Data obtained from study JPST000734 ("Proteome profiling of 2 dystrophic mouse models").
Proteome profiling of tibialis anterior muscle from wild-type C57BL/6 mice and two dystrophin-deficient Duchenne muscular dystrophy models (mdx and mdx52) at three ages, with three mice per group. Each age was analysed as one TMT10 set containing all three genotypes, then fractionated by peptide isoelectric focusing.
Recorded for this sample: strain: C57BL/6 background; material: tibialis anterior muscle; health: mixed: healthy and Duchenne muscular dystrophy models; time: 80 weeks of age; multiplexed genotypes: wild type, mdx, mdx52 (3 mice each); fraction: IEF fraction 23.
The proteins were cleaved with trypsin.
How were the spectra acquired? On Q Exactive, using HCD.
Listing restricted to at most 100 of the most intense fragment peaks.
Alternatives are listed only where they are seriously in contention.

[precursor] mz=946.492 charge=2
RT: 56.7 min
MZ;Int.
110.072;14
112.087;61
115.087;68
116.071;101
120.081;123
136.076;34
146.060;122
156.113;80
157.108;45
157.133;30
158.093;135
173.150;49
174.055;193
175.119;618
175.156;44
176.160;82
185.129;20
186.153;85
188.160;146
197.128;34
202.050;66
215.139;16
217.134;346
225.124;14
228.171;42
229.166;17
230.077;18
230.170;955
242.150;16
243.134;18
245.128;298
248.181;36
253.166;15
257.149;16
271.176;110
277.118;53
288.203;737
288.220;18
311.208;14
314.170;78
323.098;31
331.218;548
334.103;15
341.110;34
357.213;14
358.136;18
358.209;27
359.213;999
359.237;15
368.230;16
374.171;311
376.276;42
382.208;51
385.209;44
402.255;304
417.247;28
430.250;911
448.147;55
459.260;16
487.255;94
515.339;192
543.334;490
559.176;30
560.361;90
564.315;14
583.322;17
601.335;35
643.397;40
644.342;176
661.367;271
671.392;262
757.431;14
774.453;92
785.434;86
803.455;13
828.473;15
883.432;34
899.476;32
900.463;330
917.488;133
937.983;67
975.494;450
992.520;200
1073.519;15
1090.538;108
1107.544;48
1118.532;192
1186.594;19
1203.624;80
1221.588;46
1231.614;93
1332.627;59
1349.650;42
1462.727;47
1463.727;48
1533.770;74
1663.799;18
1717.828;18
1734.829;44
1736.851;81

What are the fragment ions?
ion	m/z
y1 +R	175.12
y2 +L	288.20
y3 +E	417.25
y4 +F	564.32
y5 +P	661.37
y6 +L	774.45
y7 +W[Dioxidation]	992.52
y8 +D	1107.54
y9 +N	1221.59
y10 +Q	1349.65
y11 +L	1462.73
y12 +A	1533.77
b1 +[TMT6plex]-E	359.21
b2 +A	430.25
b3 +L	543.33
b4 +Q	671.39
b5 +N	785.43
b6 +D	900.46
b7 +W[Dioxidation]	1118.53
b8 +L	1231.61
y1-H2O	157.11
y1-NH3	158.09
y2-NH3	271.18
y5-NH3	644.34
y6-NH3	757.43
y7-NH3	975.49
y10-NH3	1332.63
b6-NH3	883.43
a1	331.22
a2	402.26
a3	515.34
a4	643.40
a7	1090.54
a8	1203.62
precursor-NH3 2+	937.98
int AL-CO	157.13
int AL	185.13
int EL-CO	215.14
int PF-CO	217.13
int EL-H2O	225.12
int ND	230.08
int LQ	242.15
int EL	243.13
int PF	245.13
int FE	277.12
int DW[Dioxidation]	334.10
int QND	358.14
int PFE	374.17
int NDW[Dioxidation]	448.15
int LPFE	487.26
imm. R-NH3	112.09
imm. F	120.08
tag ion	230.17
y11 13C	1463.73

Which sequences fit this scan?
[TMT6plex]-EALQNDW[Dioxidation]LPFELR, probability 90%

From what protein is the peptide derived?
UBX domain-containing protein 6 (Ubxn6, Q99PL6), residues 368 to 380.